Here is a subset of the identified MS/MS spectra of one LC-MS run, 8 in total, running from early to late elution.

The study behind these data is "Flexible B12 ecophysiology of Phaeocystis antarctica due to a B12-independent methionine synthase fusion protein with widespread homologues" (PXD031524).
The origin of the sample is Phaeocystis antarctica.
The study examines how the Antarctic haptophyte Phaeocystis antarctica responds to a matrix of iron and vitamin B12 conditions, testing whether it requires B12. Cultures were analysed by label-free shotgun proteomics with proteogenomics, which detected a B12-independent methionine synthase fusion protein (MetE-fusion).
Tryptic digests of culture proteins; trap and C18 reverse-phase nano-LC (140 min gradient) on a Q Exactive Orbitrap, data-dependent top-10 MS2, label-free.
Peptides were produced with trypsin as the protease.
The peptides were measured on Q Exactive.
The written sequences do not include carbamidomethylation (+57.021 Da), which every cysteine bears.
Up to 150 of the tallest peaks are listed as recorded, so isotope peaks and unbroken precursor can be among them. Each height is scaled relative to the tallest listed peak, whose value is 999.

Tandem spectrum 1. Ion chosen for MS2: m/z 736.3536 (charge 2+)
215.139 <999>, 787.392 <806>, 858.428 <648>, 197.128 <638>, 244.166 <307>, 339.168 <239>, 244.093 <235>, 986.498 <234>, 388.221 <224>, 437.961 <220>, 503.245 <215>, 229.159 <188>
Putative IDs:
#1 EINEQAGQVDGSPK, 0.90
Annotation: {"215.14": "a2", "244.09": "internal NE", "244.17": "y2", "339.17": "b3-18", "388.22": "y4", "503.25": "y5", "787.39": "y8", "858.43": "y9", "986.50": "y10"}

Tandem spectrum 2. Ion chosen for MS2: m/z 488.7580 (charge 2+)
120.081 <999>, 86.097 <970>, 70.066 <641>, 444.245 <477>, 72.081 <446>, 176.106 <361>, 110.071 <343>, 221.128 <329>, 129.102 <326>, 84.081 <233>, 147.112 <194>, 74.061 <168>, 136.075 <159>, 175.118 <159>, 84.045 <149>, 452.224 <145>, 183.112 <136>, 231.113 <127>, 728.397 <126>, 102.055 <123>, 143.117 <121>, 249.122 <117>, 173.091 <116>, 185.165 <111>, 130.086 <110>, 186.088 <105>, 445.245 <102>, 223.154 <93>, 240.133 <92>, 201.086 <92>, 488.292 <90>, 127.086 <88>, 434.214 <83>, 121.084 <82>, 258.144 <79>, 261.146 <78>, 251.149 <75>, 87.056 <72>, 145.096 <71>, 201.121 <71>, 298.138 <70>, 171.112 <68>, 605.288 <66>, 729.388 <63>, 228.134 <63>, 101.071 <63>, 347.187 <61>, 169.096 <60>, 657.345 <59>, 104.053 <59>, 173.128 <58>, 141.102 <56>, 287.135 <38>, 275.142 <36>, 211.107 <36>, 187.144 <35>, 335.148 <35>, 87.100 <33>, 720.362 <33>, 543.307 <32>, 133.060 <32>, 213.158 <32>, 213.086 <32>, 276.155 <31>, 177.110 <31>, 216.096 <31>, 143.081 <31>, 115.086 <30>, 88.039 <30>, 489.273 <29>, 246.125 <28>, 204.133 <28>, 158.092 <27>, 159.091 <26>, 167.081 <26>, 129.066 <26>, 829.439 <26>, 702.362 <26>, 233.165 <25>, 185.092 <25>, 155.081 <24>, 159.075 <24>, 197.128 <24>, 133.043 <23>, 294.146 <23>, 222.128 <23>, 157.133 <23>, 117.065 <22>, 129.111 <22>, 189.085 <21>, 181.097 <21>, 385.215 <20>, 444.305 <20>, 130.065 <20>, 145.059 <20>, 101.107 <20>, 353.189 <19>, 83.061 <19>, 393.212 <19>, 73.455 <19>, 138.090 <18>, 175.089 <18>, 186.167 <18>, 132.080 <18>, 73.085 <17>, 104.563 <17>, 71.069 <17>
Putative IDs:
#1 FTANVPAEK, 0.99
Annotation: {"70.07": "imm. P", "71.07": "imm. P 13C", "72.08": "imm. V", "73.09": "imm. V 13C", "74.06": "imm. T", "84.05": "imm. E-18", "84.08": "imm. K-17", "87.06": "imm. N", "101.11": "imm. K", "102.06": "imm. E", "120.08": "imm. F", "121.08": "imm. F 13C", "129.10": "y1-18", "130.09": "y1-17", "147.11": "y1", "221.13": "a2", "231.11": "b2-18", "249.12": "b2", "258.14": "y2-18", "276.16": "y2", "287.14": "internal TAN", "298.14": "internal PAE", "347.19": "y3", "444.25": "y4", "445.25": "y4 13C", "543.31": "y5", "657.35": "y6", "728.40": "y7", "829.44": "y8"}

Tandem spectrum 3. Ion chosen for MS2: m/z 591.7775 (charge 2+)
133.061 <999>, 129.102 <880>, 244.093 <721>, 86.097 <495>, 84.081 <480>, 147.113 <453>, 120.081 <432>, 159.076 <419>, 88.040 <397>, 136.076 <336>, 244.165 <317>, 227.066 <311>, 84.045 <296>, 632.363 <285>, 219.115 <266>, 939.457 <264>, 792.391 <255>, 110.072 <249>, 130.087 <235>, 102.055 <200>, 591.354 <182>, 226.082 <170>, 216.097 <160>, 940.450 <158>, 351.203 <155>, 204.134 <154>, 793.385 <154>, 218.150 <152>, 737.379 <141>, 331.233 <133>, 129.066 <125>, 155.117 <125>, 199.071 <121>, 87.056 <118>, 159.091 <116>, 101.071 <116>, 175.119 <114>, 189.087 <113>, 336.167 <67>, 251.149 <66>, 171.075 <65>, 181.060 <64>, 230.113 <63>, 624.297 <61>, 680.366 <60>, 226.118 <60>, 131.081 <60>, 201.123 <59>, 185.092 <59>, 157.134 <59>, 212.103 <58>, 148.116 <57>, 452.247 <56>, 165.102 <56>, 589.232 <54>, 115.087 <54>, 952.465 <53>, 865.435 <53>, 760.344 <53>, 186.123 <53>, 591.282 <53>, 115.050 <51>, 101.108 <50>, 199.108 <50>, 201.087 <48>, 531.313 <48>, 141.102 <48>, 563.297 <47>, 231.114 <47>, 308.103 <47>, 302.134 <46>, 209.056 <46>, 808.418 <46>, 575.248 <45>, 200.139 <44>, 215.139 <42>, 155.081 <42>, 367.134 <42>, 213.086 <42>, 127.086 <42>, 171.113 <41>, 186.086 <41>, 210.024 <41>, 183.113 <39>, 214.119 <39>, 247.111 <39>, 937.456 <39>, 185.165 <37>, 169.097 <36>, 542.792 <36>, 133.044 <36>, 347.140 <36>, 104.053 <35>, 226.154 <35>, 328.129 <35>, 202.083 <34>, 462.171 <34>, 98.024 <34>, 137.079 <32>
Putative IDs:
#1 DQFCTAELAK, 0.99
Annotation: {"84.05": "imm. E-18", "84.08": "imm. K-17", "86.10": "imm. L/I", "88.04": "a1", "101.07": "imm. Q", "101.11": "imm. K", "102.06": "imm. E", "120.08": "imm. F", "129.10": "y1-18", "130.09": "y1-17", "133.04": "imm. C(cam)", "147.11": "y1", "148.12": "y1 13C", "200.14": "y2-18", "201.12": "y2-17", "216.10": "a2", "218.15": "y2", "226.08": "b2-18", "227.07": "b2-17", "244.09": "b2", "302.13": "internal TAE", "331.23": "y3", "531.31": "y5", "632.36": "y6", "792.39": "y7", "939.46": "y8"}
Another precursor seems to contribute: M[Oxidation]VEAADVTFGK (2+, m/z 592.28): y2 204.13, b2 247.11, y3 351.20, y4 452.25, y7 737.38, y8 808.42, y9 937.46

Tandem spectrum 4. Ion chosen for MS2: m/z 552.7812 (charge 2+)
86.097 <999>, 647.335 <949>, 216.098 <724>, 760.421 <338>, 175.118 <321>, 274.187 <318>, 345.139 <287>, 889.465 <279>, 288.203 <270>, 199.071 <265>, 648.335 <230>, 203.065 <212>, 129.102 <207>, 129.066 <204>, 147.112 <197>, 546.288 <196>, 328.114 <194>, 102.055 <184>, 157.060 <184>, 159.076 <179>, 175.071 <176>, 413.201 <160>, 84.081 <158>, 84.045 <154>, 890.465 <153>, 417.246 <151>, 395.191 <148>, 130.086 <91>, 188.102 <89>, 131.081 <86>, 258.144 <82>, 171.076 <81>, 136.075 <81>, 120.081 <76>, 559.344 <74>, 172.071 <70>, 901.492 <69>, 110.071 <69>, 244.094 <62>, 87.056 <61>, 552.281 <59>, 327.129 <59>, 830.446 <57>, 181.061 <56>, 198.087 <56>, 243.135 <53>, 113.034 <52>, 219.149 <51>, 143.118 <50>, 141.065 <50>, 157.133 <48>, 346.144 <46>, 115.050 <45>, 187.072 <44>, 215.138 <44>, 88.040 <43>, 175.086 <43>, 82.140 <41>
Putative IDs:
#1 TNEITEELR, 0.99
Annotation: {"84.05": "imm. E-18", "86.10": "imm. L/I", "87.06": "imm. N", "102.06": "imm. E", "175.12": "y1", "188.10": "a2", "198.09": "b2-18", "199.07": "b2-17", "215.14": "internal IT", "216.10": "b2", "243.14": "internal EI", "244.09": "internal NE", "288.20": "y2", "327.13": "b3-18", "328.11": "b3-17", "345.14": "b3", "346.14": "b3 13C", "417.25": "y3", "546.29": "y4", "647.34": "y5", "648.34": "y5 13C", "760.42": "y6", "889.47": "y7", "890.47": "y7 13C"}

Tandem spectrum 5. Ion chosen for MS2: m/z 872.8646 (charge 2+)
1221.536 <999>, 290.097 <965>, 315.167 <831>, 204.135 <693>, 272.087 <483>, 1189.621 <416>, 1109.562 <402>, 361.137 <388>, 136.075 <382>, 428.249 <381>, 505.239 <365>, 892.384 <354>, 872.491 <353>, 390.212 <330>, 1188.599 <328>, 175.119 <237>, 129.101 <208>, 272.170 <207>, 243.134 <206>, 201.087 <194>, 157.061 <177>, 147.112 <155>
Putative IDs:
#1 SSDAYGSNACNLDWGK, 0.99
Annotation: {"129.10": "y1-18", "136.08": "imm. Y", "147.11": "y1", "157.06": "b2-18", "204.14": "y2", "272.09": "b3-18", "290.10": "b3", "361.14": "b4", "390.21": "y3", "505.24": "y4", "892.38": "y7", "1221.54": "y11"}

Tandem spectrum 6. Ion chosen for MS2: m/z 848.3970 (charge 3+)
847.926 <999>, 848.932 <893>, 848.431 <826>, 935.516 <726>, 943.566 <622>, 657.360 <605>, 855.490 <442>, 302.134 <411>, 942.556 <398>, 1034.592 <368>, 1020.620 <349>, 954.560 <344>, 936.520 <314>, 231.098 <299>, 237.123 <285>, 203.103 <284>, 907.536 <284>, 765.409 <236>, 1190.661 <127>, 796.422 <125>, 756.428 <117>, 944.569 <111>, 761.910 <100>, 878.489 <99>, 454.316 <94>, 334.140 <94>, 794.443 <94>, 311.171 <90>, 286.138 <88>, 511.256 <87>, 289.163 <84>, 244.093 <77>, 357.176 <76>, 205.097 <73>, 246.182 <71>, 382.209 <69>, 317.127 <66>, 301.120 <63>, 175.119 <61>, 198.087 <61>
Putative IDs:
#1 TEAVDSCSAGNTCGVVGIDQYIVK, 0.90
Annotation: {"203.10": "a2", "231.10": "b2", "246.18": "y2", "286.14": "internal AVD", "302.13": "b3", "317.13": "internal CGV", "357.18": "internal IDQ", "765.41": "y6", "878.49": "y7", "935.52": "y8", "936.52": "y8 13C", "1034.59": "y9", "1190.66": "y11"}
Another precursor seems to contribute: VVVRPGDAIIGDQDGVVVVPAAAAEK (3+, m/z 849.14): b4 454.32, y8 756.43, y9 855.49, b9 907.54, y10 954.56, b10 1020.62

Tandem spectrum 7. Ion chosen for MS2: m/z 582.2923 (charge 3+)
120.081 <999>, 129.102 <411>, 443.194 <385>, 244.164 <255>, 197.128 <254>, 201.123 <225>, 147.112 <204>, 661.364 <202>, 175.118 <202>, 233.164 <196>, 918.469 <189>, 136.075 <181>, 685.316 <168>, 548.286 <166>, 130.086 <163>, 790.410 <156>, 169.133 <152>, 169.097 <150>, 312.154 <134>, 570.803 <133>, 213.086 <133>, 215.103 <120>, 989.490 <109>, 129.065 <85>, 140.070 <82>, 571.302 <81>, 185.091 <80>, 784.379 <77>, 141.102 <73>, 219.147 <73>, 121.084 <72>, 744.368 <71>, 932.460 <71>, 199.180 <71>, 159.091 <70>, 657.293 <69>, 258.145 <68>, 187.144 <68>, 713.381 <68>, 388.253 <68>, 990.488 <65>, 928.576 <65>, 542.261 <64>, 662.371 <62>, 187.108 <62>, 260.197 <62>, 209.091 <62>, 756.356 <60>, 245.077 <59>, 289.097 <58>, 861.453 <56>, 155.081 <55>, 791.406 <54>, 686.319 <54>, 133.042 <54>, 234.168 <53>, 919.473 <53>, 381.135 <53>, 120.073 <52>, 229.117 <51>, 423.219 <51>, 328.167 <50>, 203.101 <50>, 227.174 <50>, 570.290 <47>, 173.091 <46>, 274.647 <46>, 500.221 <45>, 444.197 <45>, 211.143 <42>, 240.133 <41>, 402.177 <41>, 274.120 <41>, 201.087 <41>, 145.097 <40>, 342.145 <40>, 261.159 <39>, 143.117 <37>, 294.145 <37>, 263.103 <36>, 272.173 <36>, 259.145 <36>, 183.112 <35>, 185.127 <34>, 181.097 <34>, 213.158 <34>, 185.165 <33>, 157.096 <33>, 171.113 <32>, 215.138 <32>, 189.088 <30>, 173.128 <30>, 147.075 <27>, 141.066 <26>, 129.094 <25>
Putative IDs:
#1 VDPVMDVAGAELCGALK, 0.99
Annotation: {"129.10": "y1-18", "130.09": "y1-17", "133.04": "imm. C(cam)", "147.11": "y1", "187.11": "a2", "215.10": "b2", "260.20": "y2", "274.65": "y5^2+", "289.10": "internal CGA", "294.15": "b3-18", "312.15": "b3", "328.17": "internal PVM", "388.25": "y4", "402.18": "internal LCGA", "443.19": "internal DPVM", "444.20": "internal DPVM 13C", "542.26": "b5", "548.29": "y5", "657.29": "b6", "661.36": "y6", "662.37": "y6 13C", "756.36": "b7", "790.41": "y7", "791.41": "y7 13C", "861.45": "y8", "918.47": "y9", "919.47": "y9 13C", "989.49": "y10", "990.49": "y10 13C"}

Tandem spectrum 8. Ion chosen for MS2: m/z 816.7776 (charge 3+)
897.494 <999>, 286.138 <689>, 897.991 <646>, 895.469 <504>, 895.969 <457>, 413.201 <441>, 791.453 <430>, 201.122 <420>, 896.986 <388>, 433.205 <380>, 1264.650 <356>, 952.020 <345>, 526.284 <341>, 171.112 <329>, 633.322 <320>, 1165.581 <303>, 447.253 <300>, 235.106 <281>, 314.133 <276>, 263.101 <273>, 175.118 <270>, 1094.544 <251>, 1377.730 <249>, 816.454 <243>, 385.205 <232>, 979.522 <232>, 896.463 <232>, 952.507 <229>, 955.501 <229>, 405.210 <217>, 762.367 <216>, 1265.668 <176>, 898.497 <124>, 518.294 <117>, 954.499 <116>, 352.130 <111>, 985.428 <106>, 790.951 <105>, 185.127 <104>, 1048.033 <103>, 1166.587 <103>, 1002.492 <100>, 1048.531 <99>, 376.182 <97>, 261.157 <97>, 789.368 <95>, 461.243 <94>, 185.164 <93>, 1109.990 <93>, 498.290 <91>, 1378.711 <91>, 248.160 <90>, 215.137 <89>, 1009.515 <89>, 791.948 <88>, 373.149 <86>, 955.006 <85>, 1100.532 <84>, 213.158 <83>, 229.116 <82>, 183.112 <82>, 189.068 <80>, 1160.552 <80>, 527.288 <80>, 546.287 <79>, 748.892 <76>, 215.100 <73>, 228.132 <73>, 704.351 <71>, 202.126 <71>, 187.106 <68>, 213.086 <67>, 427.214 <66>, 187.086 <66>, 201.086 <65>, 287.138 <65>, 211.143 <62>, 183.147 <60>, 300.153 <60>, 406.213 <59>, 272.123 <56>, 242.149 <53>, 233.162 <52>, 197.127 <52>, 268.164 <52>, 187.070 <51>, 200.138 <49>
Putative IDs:
#1 GIDFILPTDVIVADKFAADAQTK, 0.90
Annotation: {"171.11": "b2", "248.16": "y2", "286.14": "b3", "287.14": "b3 13C", "314.13": "internal PTD", "376.18": "internal IDF", "405.21": "a4", "406.21": "a4 13C", "413.20": "internal PTDV", "427.21": "internal LPTD", "433.21": "b4", "447.25": "y4", "518.29": "a5", "526.28": "internal PTDVI", "527.29": "internal PTDVI 13C", "546.29": "b5", "633.32": "y6", "704.35": "y7", "895.47": "y17^2+", "895.97": "y17^2+ 13C", "896.46": "y17^2+ 13C2", "952.02": "y18^2+", "954.50": "b9-18", "979.52": "y9", "1094.54": "y10", "1165.58": "y11", "1166.59": "y11 13C", "1264.65": "y12", "1377.73": "y13"}